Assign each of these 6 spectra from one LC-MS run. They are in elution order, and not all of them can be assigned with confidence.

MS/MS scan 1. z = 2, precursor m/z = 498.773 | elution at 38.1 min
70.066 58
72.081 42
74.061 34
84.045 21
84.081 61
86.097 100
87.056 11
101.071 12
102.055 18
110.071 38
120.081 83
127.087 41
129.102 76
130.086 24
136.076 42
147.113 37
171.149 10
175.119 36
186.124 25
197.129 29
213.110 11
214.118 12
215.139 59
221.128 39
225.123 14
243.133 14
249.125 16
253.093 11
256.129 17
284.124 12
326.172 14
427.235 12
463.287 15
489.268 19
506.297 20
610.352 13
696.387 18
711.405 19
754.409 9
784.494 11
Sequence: ELTFTSK(+43.01)K - long shot
Labelled peaks:
y1: 147.113
y4: 506.297
y6: 754.409
b2: 243.133
y1-H2O: 129.102
y1-NH3: 130.086
y4-NH3: 489.268
b2-H2O: 225.123
b3-H2O: 326.172
a1: 102.055
a2: 215.139
imm. T: 74.061
imm. E-H2O: 84.045
imm. K-NH3: 84.081
imm. L/I: 86.097
imm. F: 120.081

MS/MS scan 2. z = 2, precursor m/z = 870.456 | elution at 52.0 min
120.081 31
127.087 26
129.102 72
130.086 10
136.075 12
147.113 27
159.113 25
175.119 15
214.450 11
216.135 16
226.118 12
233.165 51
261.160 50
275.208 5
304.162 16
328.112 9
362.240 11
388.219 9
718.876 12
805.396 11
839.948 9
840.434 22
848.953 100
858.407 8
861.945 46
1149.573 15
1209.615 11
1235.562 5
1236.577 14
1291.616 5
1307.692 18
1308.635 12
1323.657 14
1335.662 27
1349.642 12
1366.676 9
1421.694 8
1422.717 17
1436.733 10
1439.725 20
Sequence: (+43.01)-LFINNEFRDSVSKK - toss-up; else LFINNEFRDSVSK(+43.01)K - long shot
The site of the modification is ambiguous.
Labelled peaks for the first candidate:
y1: 147.113
y2: 275.208
y3: 362.240
y10: 1209.615
y11: 1323.657
y12: 1436.733
y12++: 718.876
b2: 304.162
y1-NH3: 130.086
a1: 129.102
p-NH3++: 861.945
imm. F: 120.081

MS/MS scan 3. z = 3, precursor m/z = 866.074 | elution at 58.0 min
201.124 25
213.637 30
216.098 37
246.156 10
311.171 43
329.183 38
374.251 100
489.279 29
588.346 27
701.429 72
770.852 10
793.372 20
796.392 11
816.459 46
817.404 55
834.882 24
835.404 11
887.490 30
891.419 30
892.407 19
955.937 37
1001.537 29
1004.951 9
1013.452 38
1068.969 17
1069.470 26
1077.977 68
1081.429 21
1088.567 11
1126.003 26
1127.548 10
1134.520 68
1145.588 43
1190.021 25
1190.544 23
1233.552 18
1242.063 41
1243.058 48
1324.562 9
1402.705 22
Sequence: ISQLEDELEDEQGSNADLVDKAR, carrying a sodium ion in place of a proton (+21.982 Da) at an undetermined site - very likely
Labelled peaks:
y2: 246.156
y3: 374.251
y4: 489.279
y5: 588.346
y6: 701.429
y7: 816.459
y8: 887.490
y9: 1001.537
y10: 1088.567
y11: 1145.588
y13: 1402.705
y15++: 834.882
y16++: 891.419
y17++: 955.937
y18++: 1013.452
y19++: 1077.977
y20++: 1134.520
y22++: 1242.063
b2: 201.124
b3: 329.183
y18-NH3++: 1004.951
y19-H2O++: 1068.969
y19-NH3++: 1069.470
y20-NH3++: 1126.003
y21-NH3++: 1190.021
y22-NH3++: 1233.552
b3-H2O: 311.171
internal SQ: 216.098

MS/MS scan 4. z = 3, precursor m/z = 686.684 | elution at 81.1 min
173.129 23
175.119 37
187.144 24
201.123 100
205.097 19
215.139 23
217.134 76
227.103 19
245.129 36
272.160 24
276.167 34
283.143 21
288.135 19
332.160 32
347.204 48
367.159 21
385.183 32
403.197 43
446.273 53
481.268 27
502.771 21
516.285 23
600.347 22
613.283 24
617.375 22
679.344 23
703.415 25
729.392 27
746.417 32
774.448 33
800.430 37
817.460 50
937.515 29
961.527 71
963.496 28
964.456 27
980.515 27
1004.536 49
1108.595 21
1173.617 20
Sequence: not identified

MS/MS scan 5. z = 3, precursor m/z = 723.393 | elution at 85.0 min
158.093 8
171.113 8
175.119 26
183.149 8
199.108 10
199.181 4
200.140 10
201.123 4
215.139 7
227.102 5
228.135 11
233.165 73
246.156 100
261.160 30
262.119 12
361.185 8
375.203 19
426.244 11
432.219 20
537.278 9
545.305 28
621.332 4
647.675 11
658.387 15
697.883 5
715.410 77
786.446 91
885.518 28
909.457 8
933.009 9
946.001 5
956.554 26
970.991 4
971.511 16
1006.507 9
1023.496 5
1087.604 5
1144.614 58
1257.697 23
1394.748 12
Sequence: IFNIDK(+43.01)HIGMAVAGLLADAR - very likely
PTMs: carbamylation on K6; Order taken from the database: I1-F2, I4-K6, G9-M10
Labelled peaks:
y1: 175.119
y2: 246.156
y3: 361.185
y4: 432.219
y5: 545.305
y6: 658.387
y7: 715.410
y8: 786.446
y9: 885.518
y10: 956.554
y12: 1144.614
y13: 1257.697
y14: 1394.748
y14++: 697.883
b2: 261.160
b3: 375.203
y1-NH3: 158.093
y18-NH3++: 946.001
a2: 233.165
internal IG: 171.113
internal NI-CO: 200.140
internal NI: 228.135
internal FN: 262.119
internal IDK(+43.01)H: 537.278

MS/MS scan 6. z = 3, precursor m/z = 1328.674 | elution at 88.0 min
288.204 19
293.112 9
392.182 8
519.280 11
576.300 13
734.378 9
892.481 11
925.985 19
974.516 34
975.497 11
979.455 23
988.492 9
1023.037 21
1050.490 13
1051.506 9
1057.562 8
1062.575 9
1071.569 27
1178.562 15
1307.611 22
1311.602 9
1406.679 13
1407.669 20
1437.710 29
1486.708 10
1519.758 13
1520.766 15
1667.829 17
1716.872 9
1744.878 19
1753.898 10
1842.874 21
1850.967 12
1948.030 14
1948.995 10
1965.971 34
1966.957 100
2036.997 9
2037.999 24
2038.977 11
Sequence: GNVGNVLLDNRSES(+79.97)PPLPPPPPELLEDFAAASAPVAPR - toss-up; else GNVGNVLLDNRS(+79.97)ESPPLPPPPPELLEDFAAASAPVAPR - long shot
The site of the modification is ambiguous.
Labelled peaks for the first candidate:
y11: 1057.562
y17: 1753.898
y18: 1850.967
y18++: 925.985
y19: 1948.030
y19++: 974.516
y20++: 1023.037
y21++: 1071.569
b17: 1842.874
b19: 2036.997
b26++: 1406.679
y21-H2O++: 1062.575
y27-H2O++: 1407.669
b14-H3PO4: 1437.710
b17-H3PO4: 1744.878

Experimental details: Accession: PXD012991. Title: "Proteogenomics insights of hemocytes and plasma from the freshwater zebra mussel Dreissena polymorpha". Material from Dreissena polymorpha was analysed. Proteins were subjected to digestion with trypsin. These spectra were measured on Q Exactive.